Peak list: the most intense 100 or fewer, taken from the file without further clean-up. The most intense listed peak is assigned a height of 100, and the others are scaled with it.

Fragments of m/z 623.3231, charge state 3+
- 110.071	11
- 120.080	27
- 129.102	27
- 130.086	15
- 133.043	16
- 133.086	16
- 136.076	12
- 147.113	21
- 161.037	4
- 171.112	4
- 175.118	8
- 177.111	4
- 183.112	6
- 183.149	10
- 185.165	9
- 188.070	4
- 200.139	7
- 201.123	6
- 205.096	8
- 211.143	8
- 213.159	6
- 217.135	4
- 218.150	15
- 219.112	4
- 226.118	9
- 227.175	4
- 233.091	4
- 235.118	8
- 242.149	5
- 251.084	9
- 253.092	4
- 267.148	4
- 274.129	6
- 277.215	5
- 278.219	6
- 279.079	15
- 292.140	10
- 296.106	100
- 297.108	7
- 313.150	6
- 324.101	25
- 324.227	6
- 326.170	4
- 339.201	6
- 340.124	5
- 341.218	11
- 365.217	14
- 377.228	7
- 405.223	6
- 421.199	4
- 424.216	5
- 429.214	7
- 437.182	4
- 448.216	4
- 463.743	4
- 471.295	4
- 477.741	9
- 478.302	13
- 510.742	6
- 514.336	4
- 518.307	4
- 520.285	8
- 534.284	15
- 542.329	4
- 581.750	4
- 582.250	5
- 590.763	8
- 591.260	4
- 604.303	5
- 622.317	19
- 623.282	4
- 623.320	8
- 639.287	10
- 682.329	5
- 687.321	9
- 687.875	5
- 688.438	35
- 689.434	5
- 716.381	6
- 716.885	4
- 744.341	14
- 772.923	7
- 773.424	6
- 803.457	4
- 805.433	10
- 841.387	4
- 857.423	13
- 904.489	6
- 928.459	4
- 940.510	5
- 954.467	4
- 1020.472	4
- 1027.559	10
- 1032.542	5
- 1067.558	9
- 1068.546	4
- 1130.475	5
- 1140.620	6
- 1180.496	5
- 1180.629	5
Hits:
#1 C[Carbamidomethyl]YLGPHLSHDPILFAK: 0.99
Chemical formula: C87H130N22O22S
Precursor mass error: +1.3 ppm
Matched intensity: 62%
Protein: THO complex subunit 2 (THOC2, Q8NI27)
Measured neutral mass: 1866.947 Da
Order taken from the database: C1-Y2, P5-H6
Annotation: 110.071 immonium H | 120.080 immonium F | 129.102 y(1)-18 | 130.086 y(1)-17 | 133.043 a(1) | 136.076 immonium Y | 147.113 y(1) | 171.112 internal-LG | 183.112 y(3)^2+ | 183.149 internal-PI-28 | 200.139 y(2)-18 | 201.123 y(2)-17 | 211.143 internal-PI | 218.150 y(2) | 219.112 internal-FA | 227.175 internal-IL | 235.118 internal-PH | 253.092 internal-HD | 292.140 internal-GPH | 296.106 a(2) | 297.108 a(2) M+1 | 324.101 b(2) | 324.227 internal-PIL | 326.170 internal-DPI | 340.124 internal-SHD | 365.217 y(3) | 405.223 internal-LGPH | 421.199 b(7)^2+ | 437.182 b(3) | 471.295 internal-PILF | 478.302 y(4) | 542.329 internal-PILFA | 581.750 b(10)-18^2+ | 582.250 b(10)-18^2+ M+1 | 590.763 b(10)^2+ | 591.260 b(10)^2+ M+1 | 623.320 parent^3+ | 639.287 b(11)^2+ | 687.321 internal-PHLSHD | 687.875 y(12)^2+ | 688.438 y(6) | 716.381 y(13)^2+ | 716.885 y(13)^2+ M+1 | 772.923 y(14)^2+ | 773.424 y(14)^2+ M+1 | 803.457 y(7) | 841.387 b(7) | 940.510 y(8) | 1027.559 y(9) | 1140.620 y(10) | 1180.496 b(10)

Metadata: Taxon: Homo sapiens. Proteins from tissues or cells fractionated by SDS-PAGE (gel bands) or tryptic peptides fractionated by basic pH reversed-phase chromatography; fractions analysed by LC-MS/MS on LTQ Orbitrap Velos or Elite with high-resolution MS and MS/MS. Sample details: clinical group: histologically normal; time: adult; material: B cells; extract: basic reversed-phase peptide fractionation; method: basic reversed-phase fractionation, LTQ Orbitrap Elite; fraction: 21. The fragments were produced by HCD.